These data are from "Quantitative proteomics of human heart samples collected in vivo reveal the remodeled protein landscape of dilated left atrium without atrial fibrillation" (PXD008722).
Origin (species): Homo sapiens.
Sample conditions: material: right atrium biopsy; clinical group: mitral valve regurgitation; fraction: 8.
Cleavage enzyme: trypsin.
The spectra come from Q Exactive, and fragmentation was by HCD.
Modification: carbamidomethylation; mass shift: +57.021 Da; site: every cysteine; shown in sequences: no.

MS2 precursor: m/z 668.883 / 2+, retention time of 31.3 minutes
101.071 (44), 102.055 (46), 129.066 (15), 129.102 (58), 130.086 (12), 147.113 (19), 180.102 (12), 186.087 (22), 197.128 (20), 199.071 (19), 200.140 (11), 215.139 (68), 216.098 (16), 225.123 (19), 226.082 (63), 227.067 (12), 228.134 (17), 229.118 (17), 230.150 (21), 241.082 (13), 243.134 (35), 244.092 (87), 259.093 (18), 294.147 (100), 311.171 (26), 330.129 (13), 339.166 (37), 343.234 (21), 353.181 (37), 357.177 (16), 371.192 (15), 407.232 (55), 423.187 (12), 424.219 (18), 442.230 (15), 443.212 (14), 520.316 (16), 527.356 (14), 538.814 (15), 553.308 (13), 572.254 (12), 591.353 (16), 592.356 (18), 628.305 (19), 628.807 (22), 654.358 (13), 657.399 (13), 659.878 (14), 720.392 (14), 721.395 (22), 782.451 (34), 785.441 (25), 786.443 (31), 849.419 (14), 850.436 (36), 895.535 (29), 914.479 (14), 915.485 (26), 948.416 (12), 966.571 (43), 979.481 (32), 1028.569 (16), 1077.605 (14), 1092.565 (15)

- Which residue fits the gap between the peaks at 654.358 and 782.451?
  Observed difference: 128.093. Matching residue: lysine (K). Residue mass: 128.095.

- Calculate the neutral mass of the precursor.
  It is 1335.751 Da, since (m/z − 1.00728) × 2 gives that value.

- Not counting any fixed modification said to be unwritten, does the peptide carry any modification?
  No, none to report.

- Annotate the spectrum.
  imm Q = 101.071 | a1 = 102.055 | a2 = 215.139 | b2-H2O = 225.123 | y2-H2O = 228.134 | y2-NH3 = 229.118 | b2 = 243.134 | int. LKT = 343.234 | b3-H2O = 353.181 | b3 = 371.192 | b4-H2O = 424.219 | b4 = 442.230 | y10-H2O++ = 538.814 | y5 = 553.308 | y6 = 654.358 | prec-H2O++ = 659.878 | y7 = 782.451 | y8 = 895.535 | y9 = 966.571 | y10-NH3 = 1077.605

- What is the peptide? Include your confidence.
  ELQALKTHLGQV
Match confidence: 0.99
Not ruled out: none close
Further peaks fit a co-eluting peptide: ENLEEEAIIM(ox)K [z=2] - y1 = 147.113 | b2 = 244.092 | y2 = 294.147 | b3 = 357.177 | y3 = 407.232 | y4 = 520.316 | y5 = 591.353 | y6 = 720.392